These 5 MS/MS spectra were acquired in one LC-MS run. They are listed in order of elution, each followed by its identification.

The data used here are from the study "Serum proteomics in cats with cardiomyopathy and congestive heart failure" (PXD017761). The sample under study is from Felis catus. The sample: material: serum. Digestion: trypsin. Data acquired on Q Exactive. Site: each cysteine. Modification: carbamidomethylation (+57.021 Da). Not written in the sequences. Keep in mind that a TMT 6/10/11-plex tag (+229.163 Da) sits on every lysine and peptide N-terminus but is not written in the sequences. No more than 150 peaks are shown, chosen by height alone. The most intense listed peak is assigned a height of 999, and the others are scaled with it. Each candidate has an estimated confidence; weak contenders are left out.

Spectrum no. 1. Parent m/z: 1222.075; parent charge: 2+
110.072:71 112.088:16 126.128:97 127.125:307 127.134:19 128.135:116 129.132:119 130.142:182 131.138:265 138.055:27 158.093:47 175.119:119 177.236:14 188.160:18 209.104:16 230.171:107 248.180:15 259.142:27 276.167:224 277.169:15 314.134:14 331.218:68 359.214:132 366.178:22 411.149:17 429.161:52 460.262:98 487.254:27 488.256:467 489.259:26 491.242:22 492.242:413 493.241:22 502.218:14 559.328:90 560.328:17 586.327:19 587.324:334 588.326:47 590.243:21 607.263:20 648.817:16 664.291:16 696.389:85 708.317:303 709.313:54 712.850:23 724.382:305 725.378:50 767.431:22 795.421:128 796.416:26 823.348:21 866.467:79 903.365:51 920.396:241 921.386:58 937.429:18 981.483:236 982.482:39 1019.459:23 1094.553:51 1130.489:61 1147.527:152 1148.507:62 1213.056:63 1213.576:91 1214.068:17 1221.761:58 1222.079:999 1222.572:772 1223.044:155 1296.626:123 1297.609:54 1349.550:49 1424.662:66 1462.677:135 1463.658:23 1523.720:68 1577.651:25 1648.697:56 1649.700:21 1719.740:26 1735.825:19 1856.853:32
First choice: EEVHAADLSDQVPDTDSETR
Est. probability: 99%
Intensity explained: 90%
From protein: Complement C3 (C3, A0ABI8ASK7)
Residues whose order the peaks leave open: S9-D10, S17-E18
Interpreted peaks:
175.119: y1
276.167: y2
492.242: y4
607.263: y5
708.317: y6
823.348: y7
920.396: y8
1019.459: y9
1147.527: y10
1462.677: y13
1648.697: y15
1719.740: y16
1856.853: y17
359.214: b1
488.256: b2
587.324: b3
724.382: b4
795.421: b5
866.467: b6
981.483: b7
1094.553: b8
1296.626: b10
648.817: b10++
1424.662: b11
712.850: b11++
1735.825: b14
158.093: y1-NH3
259.142: y2-NH3
590.243: y5-NH3
903.365: y8-NH3
1130.489: y10-NH3
331.218: a1
460.262: a2
559.328: a3
696.389: a4
1213.056: parent-H2O++
1213.576: parent-NH3++
1222.079: parent++
209.104: internal HA
314.134: internal PDT
366.178: internal EVH
429.161: internal PDTD
110.072: immonium H
112.088: immonium R-NH3
230.171: tag ion
126.128: tag reporter
127.125: tag reporter
127.134: tag reporter
128.135: tag reporter
129.132: tag reporter
130.142: tag reporter
131.138: tag reporter
277.169: y2 isotope
489.259: b2 isotope
493.241: y4 isotope
560.328: a3 isotope
588.326: b3 isotope
982.482: b7 isotope
1214.068: parent-NH3++ isotope
1222.572: parent++ isotope
1649.700: y15 isotope

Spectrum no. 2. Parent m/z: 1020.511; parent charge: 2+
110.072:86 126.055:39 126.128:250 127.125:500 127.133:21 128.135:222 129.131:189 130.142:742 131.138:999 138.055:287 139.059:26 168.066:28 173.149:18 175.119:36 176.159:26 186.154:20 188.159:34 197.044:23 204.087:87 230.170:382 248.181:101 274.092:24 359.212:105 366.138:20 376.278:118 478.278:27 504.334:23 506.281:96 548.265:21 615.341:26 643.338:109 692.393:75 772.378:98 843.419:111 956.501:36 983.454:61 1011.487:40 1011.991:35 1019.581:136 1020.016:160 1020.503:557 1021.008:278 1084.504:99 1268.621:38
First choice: EFHEAITCMGMQK
Est. probability: 99%
Intensity explained: 83%
Residues whose order the peaks leave open: C8-M9, G10-M11
Interpreted peaks:
376.278: y1
504.334: y2
692.393: y4
983.454: y6
1084.504: y7
1268.621: y9
359.212: b1
506.281: b2
643.338: b3
772.378: b4
843.419: b5
956.501: b6
478.278: a2
615.341: a3
1011.487: parent-H2O++
1020.503: parent++
110.072: immonium H
230.170: tag ion
126.128: tag reporter
127.125: tag reporter
127.133: tag reporter
128.135: tag reporter
129.131: tag reporter
130.142: tag reporter
131.138: tag reporter
1011.991: parent-H2O++ isotope
1021.008: parent++ isotope

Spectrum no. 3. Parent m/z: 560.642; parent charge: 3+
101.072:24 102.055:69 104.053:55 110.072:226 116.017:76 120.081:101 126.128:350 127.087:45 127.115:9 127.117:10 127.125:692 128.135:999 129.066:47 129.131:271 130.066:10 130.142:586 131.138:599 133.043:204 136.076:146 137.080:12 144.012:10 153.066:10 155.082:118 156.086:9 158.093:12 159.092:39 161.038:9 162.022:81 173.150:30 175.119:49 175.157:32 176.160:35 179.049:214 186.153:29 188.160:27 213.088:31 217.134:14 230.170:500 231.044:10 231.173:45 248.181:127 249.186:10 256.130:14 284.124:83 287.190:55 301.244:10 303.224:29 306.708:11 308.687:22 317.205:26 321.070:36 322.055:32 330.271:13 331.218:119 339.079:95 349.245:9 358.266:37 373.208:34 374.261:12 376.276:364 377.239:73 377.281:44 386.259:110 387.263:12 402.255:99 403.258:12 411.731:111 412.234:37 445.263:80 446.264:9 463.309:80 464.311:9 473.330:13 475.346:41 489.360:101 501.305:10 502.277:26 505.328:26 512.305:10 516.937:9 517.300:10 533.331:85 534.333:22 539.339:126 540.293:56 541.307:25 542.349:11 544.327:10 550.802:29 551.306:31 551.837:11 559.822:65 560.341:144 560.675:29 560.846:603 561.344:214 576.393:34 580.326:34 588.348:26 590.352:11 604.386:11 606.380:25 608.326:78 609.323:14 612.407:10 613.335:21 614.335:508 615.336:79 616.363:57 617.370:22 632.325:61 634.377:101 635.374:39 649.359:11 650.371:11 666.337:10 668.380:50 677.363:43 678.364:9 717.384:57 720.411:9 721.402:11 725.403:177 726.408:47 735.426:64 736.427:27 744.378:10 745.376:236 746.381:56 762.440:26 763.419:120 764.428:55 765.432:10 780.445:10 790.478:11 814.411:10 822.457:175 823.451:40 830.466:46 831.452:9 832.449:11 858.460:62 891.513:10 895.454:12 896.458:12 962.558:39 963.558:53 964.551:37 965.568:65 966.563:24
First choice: TAPDMIPGEYK
Est. probability: 99%
Intensity explained: 57%
Residues whose order the peaks leave open: P3-D4
Interpreted peaks:
376.276: y1
539.339: y2
668.380: y3
725.403: y4
822.457: y5
411.731: y5++
331.218: b1
402.255: b2
614.335: b4
745.376: b5
858.460: b6
358.266: y1-H2O
650.371: y3-H2O
303.224: a1
374.261: a2
717.384: a5
830.466: a6
284.124: internal APD
102.055: immonium E
104.053: immonium M
136.076: immonium Y
230.170: tag ion
126.128: tag reporter
127.125: tag reporter
128.135: tag reporter
129.131: tag reporter
130.142: tag reporter
131.138: tag reporter
137.080: immonium Y isotope
231.173: tag ion isotope
377.281: y1 isotope
403.258: b2 isotope
412.234: y5++ isotope
615.336: b4 isotope
726.408: y4 isotope
746.381: b5 isotope

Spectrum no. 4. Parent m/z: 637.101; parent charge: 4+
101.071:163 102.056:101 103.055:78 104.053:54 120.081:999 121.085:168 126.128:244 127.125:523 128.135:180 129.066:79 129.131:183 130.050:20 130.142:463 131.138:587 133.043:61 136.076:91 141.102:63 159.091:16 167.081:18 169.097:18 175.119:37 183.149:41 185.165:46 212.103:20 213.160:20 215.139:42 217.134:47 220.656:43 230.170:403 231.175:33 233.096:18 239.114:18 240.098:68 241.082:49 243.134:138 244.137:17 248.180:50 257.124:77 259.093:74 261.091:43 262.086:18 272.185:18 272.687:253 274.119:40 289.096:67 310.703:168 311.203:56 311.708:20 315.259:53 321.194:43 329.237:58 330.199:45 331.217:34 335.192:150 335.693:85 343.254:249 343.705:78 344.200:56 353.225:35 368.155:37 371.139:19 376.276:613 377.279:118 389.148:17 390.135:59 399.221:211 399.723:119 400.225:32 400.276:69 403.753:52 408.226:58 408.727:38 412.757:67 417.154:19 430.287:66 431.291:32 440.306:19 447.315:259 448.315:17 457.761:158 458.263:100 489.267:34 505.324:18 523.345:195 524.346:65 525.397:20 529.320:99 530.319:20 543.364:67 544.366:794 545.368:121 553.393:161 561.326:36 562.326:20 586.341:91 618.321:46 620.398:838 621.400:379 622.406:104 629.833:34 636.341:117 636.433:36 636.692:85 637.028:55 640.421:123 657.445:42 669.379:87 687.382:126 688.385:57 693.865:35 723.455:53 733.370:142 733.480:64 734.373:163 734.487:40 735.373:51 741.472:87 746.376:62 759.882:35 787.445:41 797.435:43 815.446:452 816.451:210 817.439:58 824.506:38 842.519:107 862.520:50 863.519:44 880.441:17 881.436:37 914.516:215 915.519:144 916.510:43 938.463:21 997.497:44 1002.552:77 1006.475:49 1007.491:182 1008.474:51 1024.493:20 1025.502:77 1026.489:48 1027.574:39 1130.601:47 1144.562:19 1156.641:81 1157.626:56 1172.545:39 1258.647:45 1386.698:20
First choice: LPLSTTCQQQMEELLPAK
Est. probability: 99%
Intensity explained: 42%
From protein: Complement factor B (CFB, A0ABI7YSR0)
Residues whose order the peaks leave open: Q9-L14
Interpreted peaks:
376.276: y1
447.315: y2
544.366: y3
272.687: y3++
657.445: y4
343.254: b1
440.306: b2
553.393: b3
640.421: b4
741.472: b5
842.519: b6
1002.552: b7
1130.601: b8
430.287: y2-NH3
723.455: b5-H2O
824.506: b6-H2O
315.259: a1
525.397: a3
371.139: internal QME-H2O
389.148: internal QME
390.135: internal MEE
399.221: internal PLST
417.154: internal CQQ
101.071: immonium Q
102.056: immonium E
104.053: immonium M
133.043: immonium C(cam)
230.170: tag ion
126.128: tag reporter
127.125: tag reporter
128.135: tag reporter
129.131: tag reporter
130.142: tag reporter
131.138: tag reporter
231.175: tag ion isotope
377.279: y1 isotope
400.225: internal PLST isotope
431.291: y2-NH3 isotope
448.315: y2 isotope
545.368: y3 isotope

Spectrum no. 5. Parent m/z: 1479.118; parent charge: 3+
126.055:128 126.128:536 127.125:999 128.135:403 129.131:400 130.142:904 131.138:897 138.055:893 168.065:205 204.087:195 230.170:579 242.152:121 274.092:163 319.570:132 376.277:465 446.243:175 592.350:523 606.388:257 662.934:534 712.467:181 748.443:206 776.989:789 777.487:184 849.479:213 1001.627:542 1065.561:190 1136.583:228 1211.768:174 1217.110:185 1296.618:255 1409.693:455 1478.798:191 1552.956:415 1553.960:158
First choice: DTVVKPLLVEPEGIEQEETFNTVLCASETGVSEK
Est. probability: 90%
Intensity explained: 83%
From protein: Pregnancy zone protein-like (PZP, A0ABI7YCX2)
Residues whose order the peaks leave open: D1-T2, V3-K5, P6-L7, P11-V23, S27-E28, G30-V31, S32-E33
Interpreted peaks:
376.277: y1
592.350: y3
748.443: y5
849.479: y6
1065.561: y8
1136.583: y9
1296.618: y10
1409.693: y11
446.243: b2
1001.627: b5
1211.768: b7
606.388: b7++
662.934: b8++
712.467: b9++
1552.956: b10
776.989: b10++
230.170: tag ion
126.128: tag reporter
127.125: tag reporter
128.135: tag reporter
129.131: tag reporter
130.142: tag reporter
131.138: tag reporter
777.487: b10++ isotope
1553.960: b10 isotope